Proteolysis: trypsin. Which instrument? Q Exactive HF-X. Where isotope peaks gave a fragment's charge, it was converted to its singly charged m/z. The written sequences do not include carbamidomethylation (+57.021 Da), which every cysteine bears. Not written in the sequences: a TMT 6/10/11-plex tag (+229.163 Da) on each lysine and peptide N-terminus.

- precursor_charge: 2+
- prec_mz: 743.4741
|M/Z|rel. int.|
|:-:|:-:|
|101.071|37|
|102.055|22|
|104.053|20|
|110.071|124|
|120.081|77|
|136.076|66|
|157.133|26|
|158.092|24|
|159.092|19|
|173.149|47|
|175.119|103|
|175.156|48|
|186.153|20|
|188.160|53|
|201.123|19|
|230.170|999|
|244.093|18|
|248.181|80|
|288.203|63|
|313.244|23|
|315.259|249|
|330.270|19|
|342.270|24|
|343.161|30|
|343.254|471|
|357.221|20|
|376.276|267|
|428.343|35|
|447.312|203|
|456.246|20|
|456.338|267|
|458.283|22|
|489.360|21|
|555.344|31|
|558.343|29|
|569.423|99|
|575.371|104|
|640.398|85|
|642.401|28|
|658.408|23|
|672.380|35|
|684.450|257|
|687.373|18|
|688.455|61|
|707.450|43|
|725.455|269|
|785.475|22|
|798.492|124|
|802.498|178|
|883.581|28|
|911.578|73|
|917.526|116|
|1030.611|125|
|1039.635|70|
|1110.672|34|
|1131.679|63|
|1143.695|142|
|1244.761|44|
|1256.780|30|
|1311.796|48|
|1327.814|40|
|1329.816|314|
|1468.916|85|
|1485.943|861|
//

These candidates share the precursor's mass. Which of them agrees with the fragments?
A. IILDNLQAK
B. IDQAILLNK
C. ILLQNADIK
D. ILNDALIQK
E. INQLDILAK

A, which is IILDNLQAK.

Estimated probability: 99%
Peaks accounted for: 101.071 -> imm. Q, 230.170 -> intact tag, 315.259 -> a1, 343.161 -> int. LDN, 343.254 -> b1, 376.276 -> y1, 428.343 -> a2, 447.312 -> y2, 456.246 -> int. ILDN, 456.338 -> b2, 558.343 -> y3-NH3, 569.423 -> b3, 575.371 -> y3, 684.450 -> b4, 688.455 -> y4, 785.475 -> y5-NH3, 798.492 -> b5, 802.498 -> y5, 883.581 -> a6, 911.578 -> b6, 917.526 -> y6, 1030.611 -> y7, 1039.635 -> b7, 1110.672 -> b8, 1143.695 -> y8, 1485.943 -> prec